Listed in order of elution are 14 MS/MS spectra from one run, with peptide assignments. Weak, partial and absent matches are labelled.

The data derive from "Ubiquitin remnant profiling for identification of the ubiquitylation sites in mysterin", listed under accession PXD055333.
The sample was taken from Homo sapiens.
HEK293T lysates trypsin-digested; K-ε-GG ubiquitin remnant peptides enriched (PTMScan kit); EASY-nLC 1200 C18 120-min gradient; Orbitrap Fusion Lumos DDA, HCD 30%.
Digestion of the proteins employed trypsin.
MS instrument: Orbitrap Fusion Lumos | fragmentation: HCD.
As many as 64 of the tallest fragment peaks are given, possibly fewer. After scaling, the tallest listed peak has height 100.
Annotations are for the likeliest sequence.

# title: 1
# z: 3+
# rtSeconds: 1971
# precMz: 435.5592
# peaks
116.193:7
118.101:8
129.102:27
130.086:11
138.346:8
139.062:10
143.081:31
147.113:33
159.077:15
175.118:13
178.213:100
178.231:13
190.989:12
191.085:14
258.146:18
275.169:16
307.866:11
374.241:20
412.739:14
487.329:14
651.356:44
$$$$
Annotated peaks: 147.113 [y1], 275.169 [y2], 374.241 [y3], 487.329 [y4], 159.077 [b2], 129.102 [y1-H2O], 130.086 [y1-NH3], 258.146 [y2-NH3]
Top candidate: GTQC[+57.0215]EK[+114.0429]IVQK (confident, 99%)
Elemental formula: C53H93N17O19S | Monoisotopic mass: 1303.6554 Da | Mass error: +0.3 ppm | From protein: Adenylate kinase isoenzyme 1 (AK1, P00568) | Position in protein: 22-31 | Species: Homo sapiens | Precursor neutral mass: 1303.656 Da

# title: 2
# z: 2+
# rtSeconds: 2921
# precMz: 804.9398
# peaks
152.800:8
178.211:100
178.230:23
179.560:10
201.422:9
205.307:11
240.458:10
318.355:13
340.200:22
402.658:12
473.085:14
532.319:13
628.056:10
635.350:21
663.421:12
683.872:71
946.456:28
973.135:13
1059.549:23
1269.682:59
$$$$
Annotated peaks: 532.319 [y5], 946.456 [y9], 1059.549 [y10], 1269.682 [y12], 635.350 [y12^2], 683.872 [y13^2], 340.200 [b2], 663.421 [b5]
Top candidate: K[+114.0429]PPLLNNADSVQAK (fairly confident, 90%)
Elemental formula: C69H117N21O23 | Monoisotopic mass: 1607.8631 Da | Mass error: +1.2 ppm | From protein: Poly [ADP-ribose] polymerase 1 (PARP1, P09874) | Position in protein: 748-761 | Species: Homo sapiens | Precursor neutral mass: 1607.865 Da

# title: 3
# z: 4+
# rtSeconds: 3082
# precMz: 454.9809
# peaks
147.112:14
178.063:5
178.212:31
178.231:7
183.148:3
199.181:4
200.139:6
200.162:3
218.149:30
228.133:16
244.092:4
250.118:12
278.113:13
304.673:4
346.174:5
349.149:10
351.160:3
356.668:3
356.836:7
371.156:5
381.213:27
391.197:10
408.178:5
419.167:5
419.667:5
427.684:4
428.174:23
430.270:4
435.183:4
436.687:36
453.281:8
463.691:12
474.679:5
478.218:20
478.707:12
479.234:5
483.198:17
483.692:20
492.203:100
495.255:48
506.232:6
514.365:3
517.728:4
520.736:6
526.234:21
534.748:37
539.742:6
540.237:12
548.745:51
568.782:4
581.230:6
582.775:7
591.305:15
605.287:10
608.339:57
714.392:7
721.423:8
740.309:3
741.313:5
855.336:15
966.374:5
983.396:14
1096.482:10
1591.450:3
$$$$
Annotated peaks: 147.112 [y1], 218.149 [y2], 381.213 [y3], 495.255 [y4], 608.339 [y5], 304.673 [y5^2], 721.423 [y6], 740.309 [b5], 855.336 [b6], 428.174 [b6^2], 983.396 [b7], 492.203 [b7^2], 1096.482 [b8], 548.745 [b8^2], 605.287 [b9^2], 200.139 [y2-H2O], 419.167 [b6-H2O^2], 966.374 [b7-NH3], 483.198 [b7-H2O^2], 483.692 [b7-NH3^2], 539.742 [b8-H2O^2], 540.237 [b8-NH3^2], 228.133 [int LN], 244.092 [int DQ], 250.118 [int NY-CO], 278.113 [int NY], 349.149 [int NYA], 391.197 [int LNY], 419.667 [b6-H2O^2 iso1]
Top candidate: C[+57.0215]K[+114.0429]AEHDQLLLNYAK (confident, 99%)
Elemental formula: C78H125N23O25S | Monoisotopic mass: 1815.8938 Da | Mass error: +0.4 ppm | From protein: Lamin-B1 (LMNB1, P20700) | Position in protein: 110-123 | Species: Homo sapiens | Precursor neutral mass: 1815.894 Da

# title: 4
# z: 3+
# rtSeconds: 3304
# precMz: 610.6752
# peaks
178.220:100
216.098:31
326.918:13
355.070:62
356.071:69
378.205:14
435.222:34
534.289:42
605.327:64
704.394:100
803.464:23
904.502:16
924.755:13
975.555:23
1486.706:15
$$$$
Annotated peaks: 378.205 [y4], 435.222 [y5], 534.289 [y6], 605.327 [y7], 704.394 [y8], 803.464 [y9], 904.502 [y10], 975.555 [y11], 216.098 [b2]
Top candidate: SQGK[+114.0429]VLQATVVAVGSGSK (confident, 99%)
Elemental formula: C77H136N24O27 | Monoisotopic mass: 1829.0007 Da | Mass error: +1.7 ppm | From protein: 10 kDa heat shock protein, mitochondrial (HSPE1, P61604) | Position in protein: 37-54 | Species: Homo sapiens | Precursor neutral mass: 1829.004 Da

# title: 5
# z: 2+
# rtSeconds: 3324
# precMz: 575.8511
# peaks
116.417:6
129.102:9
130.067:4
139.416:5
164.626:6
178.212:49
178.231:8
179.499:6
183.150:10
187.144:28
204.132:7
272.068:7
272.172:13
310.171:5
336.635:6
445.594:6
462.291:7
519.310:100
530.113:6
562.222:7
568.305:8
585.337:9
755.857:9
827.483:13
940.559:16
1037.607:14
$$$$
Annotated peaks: 272.172 [y2], 585.337 [y5], 827.483 [y6], 940.559 [y7], 1037.607 [y8], 519.310 [y8^2], 568.305 [y5-NH3], 183.150 [a2]
Top candidate: IPLK[+114.0429]DVVPR (confident, 99%)
Elemental formula: C52H91N15O14 | Monoisotopic mass: 1149.6870 Da | Mass error: +0.6 ppm | From protein: Tyrosine-protein kinase CSK (CSK, P41240) | Position in protein: 390-398 | Species: Homo sapiens | Precursor neutral mass: 1149.688 Da

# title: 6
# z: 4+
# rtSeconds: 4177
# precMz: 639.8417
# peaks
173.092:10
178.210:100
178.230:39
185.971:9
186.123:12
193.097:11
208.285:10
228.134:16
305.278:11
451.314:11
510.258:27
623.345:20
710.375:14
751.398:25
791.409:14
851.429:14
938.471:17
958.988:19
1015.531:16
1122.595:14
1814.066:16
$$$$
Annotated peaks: 510.258 [y4], 623.345 [y5], 710.375 [y6], 938.471 [y8], 1122.595 [y10], 958.988 [y16^2], 1015.531 [y17^2], 173.092 [a2]
Top candidate: EALNVINTHTK[+114.0429]VLANNSLSFEK (fairly confident, 90%)
Elemental formula: C111H182N32O37 | Monoisotopic mass: 2555.3344 Da | Mass error: +1.3 ppm | From protein: Signal recognition particle subunit SRP72 (SRP72, O76094) | Position in protein: 63-84 | Species: Homo sapiens | Precursor neutral mass: 2555.338 Da

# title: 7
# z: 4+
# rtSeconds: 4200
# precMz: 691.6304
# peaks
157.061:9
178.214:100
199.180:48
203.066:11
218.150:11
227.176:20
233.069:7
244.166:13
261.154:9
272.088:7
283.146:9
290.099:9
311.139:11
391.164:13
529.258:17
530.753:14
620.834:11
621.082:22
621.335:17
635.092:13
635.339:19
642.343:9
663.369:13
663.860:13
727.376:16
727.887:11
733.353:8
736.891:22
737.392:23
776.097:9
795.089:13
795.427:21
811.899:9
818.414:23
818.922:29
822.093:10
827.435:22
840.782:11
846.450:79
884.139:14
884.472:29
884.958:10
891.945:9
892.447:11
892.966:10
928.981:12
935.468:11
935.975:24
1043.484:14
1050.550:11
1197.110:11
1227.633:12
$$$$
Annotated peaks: 218.150 [y2], 1043.484 [y9], 635.339 [y11^2], 727.376 [y13^2], 928.981 [y17^2], 776.097 [y20^3], 795.089 [y21^3], 827.435 [y22^3], 620.834 [y22^4], 846.450 [y23^3], 635.092 [y23^4], 884.139 [y24^3], 227.176 [b2], 884.472 [y16-H2O^2], 884.958 [y16-NH3^2], 199.180 [a2], 621.082 [y22^4 iso1], 621.335 [y22^4 iso2], 795.427 [y21^3 iso1]
Top candidate: ILGPGLNK[+114.0429]AGKFPSLLTHNENMVAK (leaning, 80%); ILGPGLNKAGK[+114.0429]FPSLLTHNENMVAK (doubtful, 10%)
From protein: Large ribosomal subunit protein uL1 (RPL10A, P62906) | Position in protein: 123-147 | Species: Homo sapiens | Precursor neutral mass: 2762.492 Da

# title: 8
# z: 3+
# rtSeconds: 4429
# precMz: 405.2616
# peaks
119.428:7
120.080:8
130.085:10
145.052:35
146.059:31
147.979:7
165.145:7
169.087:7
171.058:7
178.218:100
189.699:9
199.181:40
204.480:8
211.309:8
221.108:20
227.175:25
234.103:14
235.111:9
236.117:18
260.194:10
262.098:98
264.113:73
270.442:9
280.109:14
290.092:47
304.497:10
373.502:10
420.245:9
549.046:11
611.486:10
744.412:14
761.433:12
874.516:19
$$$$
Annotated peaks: 260.194 [y2], 761.433 [y5], 874.516 [y6], 227.175 [b2], 130.085 [y1-NH3], 744.412 [y5-NH3], 199.181 [a2]
Top candidate: LLLLQK[+114.0429]MLK (fairly confident, 95%)
Elemental formula: C56H104N14O13S | Monoisotopic mass: 1212.7628 Da | Mass error: +0.1 ppm | From protein: Chromodomain-helicase-DNA-binding protein 4 (CHD4, Q14839) | Position in protein: 1052-1060 | Species: Homo sapiens | Precursor neutral mass: 1212.763 Da

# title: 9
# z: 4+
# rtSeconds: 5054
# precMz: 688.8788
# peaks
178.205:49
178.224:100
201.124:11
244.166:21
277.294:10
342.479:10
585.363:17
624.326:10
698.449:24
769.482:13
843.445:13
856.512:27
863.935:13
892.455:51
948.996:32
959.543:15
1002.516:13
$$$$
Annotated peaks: 244.166 [y2], 585.363 [y5], 698.449 [y6], 769.482 [y7], 856.512 [y8], 863.935 [b14^2], 892.455 [b15^2], 948.996 [b16^2], 201.124 [int LS]
Top candidate: KLDLLC[+57.0215]K[+114.0429]TSHLSDTGISALVEIPK (tentative, 55%); K[+114.0429]LDLLC[+57.0215]KTSHLSDTGISALVEIPK (doubtful, 30%)
From protein: WD repeat-containing protein 41 (WDR41, Q9HAD4) | Position in protein: 161-184 | Species: Homo sapiens | Precursor neutral mass: 2751.486 Da

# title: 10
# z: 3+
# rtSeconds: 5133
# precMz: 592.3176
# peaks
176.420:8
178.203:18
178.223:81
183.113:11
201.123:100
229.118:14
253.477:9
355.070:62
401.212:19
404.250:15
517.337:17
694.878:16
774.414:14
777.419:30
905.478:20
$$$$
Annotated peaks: 404.250 [y4], 517.337 [y5], 777.419 [y7], 905.478 [y8], 694.878 [y11^2], 229.118 [b2], 201.123 [a2], 401.212 [int SAK[+114.0429]]
Top candidate: DLSAK[+114.0429]QLQEMLGLSK (fairly confident, 90%)
Elemental formula: C75H131N21O26S | Monoisotopic mass: 1773.9295 Da | Mass error: +0.8 ppm | From protein: Protein transport protein Sec23A (SEC23A, Q15436) | Position in protein: 194-208 | Species: Homo sapiens | Precursor neutral mass: 1773.931 Da

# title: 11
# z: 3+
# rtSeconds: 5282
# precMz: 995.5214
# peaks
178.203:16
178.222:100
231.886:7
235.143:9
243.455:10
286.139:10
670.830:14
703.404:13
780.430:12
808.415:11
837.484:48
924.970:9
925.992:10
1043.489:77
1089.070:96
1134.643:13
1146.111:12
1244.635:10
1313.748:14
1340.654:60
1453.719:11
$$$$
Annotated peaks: 1043.489 [y9], 1340.654 [y12], 670.830 [y12^2], 1453.719 [y13], 1089.070 [y19^2], 808.415 [b7], 235.143 [a2], 780.430 [a7], 286.139 [int DGL]
Top candidate: YVDGLFLPPSK[+114.0429]TVLPTVPESPEEEVK (tentative, 60%)
Precursor neutral mass: 2983.542 Da

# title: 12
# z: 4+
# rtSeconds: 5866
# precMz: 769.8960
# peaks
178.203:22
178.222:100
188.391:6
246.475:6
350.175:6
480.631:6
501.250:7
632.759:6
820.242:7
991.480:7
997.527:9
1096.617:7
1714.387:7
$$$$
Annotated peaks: 501.250 [y3], 997.527 [y8], 1096.617 [y9]
Top candidate: ATLAEK[+114.0429]FPDATDSEVYKVVGNLLYYR (doubtful, 35%); ATLAEKFPDATDSEVYK[+114.0429]VVGNLLYYR (doubtful, 20%)
Precursor neutral mass: 3075.555 Da

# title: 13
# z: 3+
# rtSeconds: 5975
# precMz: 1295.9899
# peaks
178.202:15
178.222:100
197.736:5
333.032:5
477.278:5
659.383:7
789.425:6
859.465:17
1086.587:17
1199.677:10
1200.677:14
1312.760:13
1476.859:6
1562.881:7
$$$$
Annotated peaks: 659.383 [y6], 859.465 [y8], 1086.587 [y10], 1199.677 [y11], 1312.760 [y12], 1200.677 [y11 iso1]
Top candidate: FFTGSLAEVEK[+114.0429]SNSQVVEEQSYLLNIAEVQAVSR (tentative, 60%)
Precursor neutral mass: 3884.948 Da

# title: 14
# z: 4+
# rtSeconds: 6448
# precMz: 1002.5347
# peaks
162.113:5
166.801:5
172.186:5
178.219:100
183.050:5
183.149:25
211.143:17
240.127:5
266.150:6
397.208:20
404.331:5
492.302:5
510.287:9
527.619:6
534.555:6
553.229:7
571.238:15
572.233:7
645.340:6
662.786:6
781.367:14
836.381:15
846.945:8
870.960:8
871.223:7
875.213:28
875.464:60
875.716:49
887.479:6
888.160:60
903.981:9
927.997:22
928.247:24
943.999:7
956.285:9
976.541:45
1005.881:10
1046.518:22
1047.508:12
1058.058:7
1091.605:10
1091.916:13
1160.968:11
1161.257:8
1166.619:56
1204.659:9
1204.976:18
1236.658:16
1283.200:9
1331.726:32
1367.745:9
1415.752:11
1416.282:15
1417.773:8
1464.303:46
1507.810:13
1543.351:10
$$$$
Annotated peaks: 1283.200 [y20^2], 1331.726 [y21^2], 888.160 [y21^3], 1415.752 [y23^2], 1464.303 [y24^2], 976.541 [y24^3], 1507.810 [y25^2], 1543.351 [y26^2], 1166.619 [y30^3], 1236.658 [y32^3], 397.208 [b4], 510.287 [b5], 1367.745 [y11-NH3], 266.150 [int PPA], 571.238 [int PEGEAS]
Top candidate: ADIPLPEGEASPPAPPLK[+114.0429]QVLEMQEQLQKLEVELR (leaning, 75%); ADIPLPEGEASPPAPPLKQVLEMQEQLQK[+114.0429]LEVELR (doubtful, 15%)
From protein: V-type proton ATPase 116 kDa subunit a 2 (ATP6V0A2, Q9Y487) | Position in protein: 75-109 | Species: Homo sapiens | Precursor neutral mass: 4006.110 Da